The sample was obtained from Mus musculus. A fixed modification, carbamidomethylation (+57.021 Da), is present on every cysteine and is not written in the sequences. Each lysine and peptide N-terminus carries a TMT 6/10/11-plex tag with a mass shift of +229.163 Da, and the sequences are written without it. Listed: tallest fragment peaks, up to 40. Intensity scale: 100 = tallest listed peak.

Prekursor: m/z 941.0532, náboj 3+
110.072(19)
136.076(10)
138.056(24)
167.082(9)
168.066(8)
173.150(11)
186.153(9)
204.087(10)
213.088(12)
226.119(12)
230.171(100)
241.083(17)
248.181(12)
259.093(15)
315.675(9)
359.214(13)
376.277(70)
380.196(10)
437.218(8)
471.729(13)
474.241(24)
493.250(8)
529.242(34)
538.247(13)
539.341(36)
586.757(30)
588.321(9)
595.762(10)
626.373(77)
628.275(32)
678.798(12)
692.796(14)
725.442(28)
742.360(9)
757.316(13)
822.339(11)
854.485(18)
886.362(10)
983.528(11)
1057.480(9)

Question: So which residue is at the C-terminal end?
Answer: K (lysine).

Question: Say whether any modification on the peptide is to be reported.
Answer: Yep: phosphorylation on S6 and phosphorylation on T9.

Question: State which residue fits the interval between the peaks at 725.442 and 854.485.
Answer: The residue mass of glutamate (E) is 129.043, which matches the gap of 129.043.

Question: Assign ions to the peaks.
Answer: 376.28 is y_1, 539.34 is y_2, 626.37 is y_3, 725.44 is y_4, 854.49 is y_5, 983.53 is y_6, 359.21 is b_1, 474.24 is b_2, 315.68 is b_3(2+), 380.20 is b_4(2+), 437.22 is b_5(2+), 742.36 is b_4-NH3, 471.73 is b_6-H3PO4(2+), 1057.48 is b_7-H3PO4, 529.24 is b_7-H3PO4(2+), 586.76 is b_8-H3PO4(2+), 241.08 is int(EE-H2O), 259.09 is int(EE), 136.08 is Y immonium, 230.17 is cleaved tag

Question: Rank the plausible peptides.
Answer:
* EDRENS(ph)DDT(ph)EEEEEVSYK: 99%

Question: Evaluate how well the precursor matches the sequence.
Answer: Against the calculated m/z of 941.0508, the error is +2.6 ppm.

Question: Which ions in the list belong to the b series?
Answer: b1, b2, b3, b4 and b5.

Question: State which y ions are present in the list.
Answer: y1, y2, y3, y4, y5 and y6.

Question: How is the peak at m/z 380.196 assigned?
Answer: m/z 380.196 corresponds to b_4(2+), i.e. the first 4 residues (EDRE), charge 2+.